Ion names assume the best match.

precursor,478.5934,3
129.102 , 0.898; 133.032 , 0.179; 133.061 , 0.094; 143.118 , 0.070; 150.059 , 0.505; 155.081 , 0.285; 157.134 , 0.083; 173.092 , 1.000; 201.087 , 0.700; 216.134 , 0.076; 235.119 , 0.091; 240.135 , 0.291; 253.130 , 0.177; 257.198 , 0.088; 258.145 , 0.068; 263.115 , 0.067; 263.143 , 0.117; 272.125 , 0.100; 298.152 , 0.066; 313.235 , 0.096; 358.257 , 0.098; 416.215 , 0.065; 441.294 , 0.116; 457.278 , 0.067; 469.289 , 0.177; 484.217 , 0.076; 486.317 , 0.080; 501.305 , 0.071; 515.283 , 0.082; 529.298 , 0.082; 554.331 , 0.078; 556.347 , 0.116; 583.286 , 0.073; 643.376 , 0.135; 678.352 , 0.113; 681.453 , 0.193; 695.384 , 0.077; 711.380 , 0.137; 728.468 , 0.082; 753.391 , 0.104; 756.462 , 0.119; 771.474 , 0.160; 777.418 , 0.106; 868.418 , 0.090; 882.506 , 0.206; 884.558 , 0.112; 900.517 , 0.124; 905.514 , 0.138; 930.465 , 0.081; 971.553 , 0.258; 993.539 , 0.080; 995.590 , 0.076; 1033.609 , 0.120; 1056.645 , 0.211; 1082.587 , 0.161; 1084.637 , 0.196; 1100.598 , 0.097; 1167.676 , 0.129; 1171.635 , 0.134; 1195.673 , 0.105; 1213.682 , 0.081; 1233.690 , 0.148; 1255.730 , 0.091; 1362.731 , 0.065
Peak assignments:
mz,ion
150.059,y(1)
173.092,a(2)
201.087,b(2)
263.143,y(2)
272.125,b(3)
416.215,internal SKEA
457.278,internal AEKK
678.352,y(6)
777.418,y(7)
905.514,y(8)
971.553,b(9)
1033.609,y(9)
1082.587,b(10)-H2O
1100.598,b(10)
1171.635,b(11)
1233.690,y(11)
1362.731,y(12)
Suggested sequence: AEAEKKVSKEALM 99%
Formula: C61H108N16O21S | Calculated monoisotopic mass: 1432.7596 Da | Mass error: -0.8 ppm | Explained intensity: 38% | Cleavages seen: 11 of 12 | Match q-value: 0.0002 | Taxon: Caenorhabditis elegans | Measured neutral mass: 1432.758 Da

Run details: Sample: Caenorhabditis elegans. Experimental condition: strain: syp-4::ha(ie29); gfp::cosa-1(meIs8); genotype: HA-tagged SYP-4, GFP-tagged COSA-1; material: meiotic nuclei from germline; time: young adult (48 hours after L1); medium: peptone-enriched nematode growth medium with E. coli OP50; treatment: bait: anti-HA antibody (SYP-4::HA); extract: anti-HA immunoprecipitation, in-gel digestion. Digestion protease: chymotrypsin.